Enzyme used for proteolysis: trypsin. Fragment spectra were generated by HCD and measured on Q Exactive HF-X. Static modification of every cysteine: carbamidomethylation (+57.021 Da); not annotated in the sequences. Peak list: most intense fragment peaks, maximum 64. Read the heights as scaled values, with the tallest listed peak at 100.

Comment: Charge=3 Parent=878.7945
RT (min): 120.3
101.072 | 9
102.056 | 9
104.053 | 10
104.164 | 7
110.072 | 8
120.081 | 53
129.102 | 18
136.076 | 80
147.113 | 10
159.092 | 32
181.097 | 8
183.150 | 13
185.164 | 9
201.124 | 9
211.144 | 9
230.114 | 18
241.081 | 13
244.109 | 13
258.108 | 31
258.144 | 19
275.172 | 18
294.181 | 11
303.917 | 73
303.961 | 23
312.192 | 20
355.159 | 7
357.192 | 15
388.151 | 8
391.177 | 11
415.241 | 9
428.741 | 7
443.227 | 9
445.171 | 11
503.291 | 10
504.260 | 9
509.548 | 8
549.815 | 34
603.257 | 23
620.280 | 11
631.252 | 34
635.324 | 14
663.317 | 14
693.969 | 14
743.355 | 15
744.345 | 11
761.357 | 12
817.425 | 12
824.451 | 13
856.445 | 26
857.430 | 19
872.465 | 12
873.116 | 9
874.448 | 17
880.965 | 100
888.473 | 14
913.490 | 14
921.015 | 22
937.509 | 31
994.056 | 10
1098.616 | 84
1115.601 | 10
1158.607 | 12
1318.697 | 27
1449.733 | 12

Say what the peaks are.
101.072 → a1
102.056 → Imm-E
104.053 → Imm-M
120.081 → Imm-F
129.102 → y1-H2O
136.076 → Imm-Y
147.113 → y1
159.092 → Imm-W
183.150 → int. IP-CO
211.144 → int. IP
230.114 → a2
241.081 → b2-NH3
244.109 → int. GW
258.108 → b2
258.144 → y2-NH3
275.172 → y2
294.181 → int. IPT-H2O
312.192 → int. IPT
357.192 → int. GWI
388.151 → b3-NH3
391.177 → int. FGW
445.171 → b4-NH3
503.291 → y4
504.260 → int. FGWI
549.815 → y10 2+
631.252 → b5-NH3
663.317 → int. PTLMGY
743.355 → b6-H2O
744.345 → b6-NH3
761.357 → b6
817.425 → y7
856.445 → b7-H2O
857.430 → b7-NH3
872.465 → y16-NH3 2+
873.116 → prec-NH3 3+
874.448 → b7
880.965 → y16 2+
888.473 → y8
937.509 → y17 2+
994.056 → y18 2+
1098.616 → y10
1115.601 → y20 2+
1318.697 → y12
1449.733 → y13

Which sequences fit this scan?
  QEFGWIIPTLMGYPLAEGKLDQK, very high

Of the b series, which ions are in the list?
b2, b6 and b7.

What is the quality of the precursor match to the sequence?
Since the calculated m/z is 878.7927, the error works out to +2.0 ppm.

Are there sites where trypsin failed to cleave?
Count: 1. Location: after K19.

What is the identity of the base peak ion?
At m/z 880.965: y16 2+, corresponding to the last 16 residues (PTLMGYPLAEGKLDQK), charge 2+.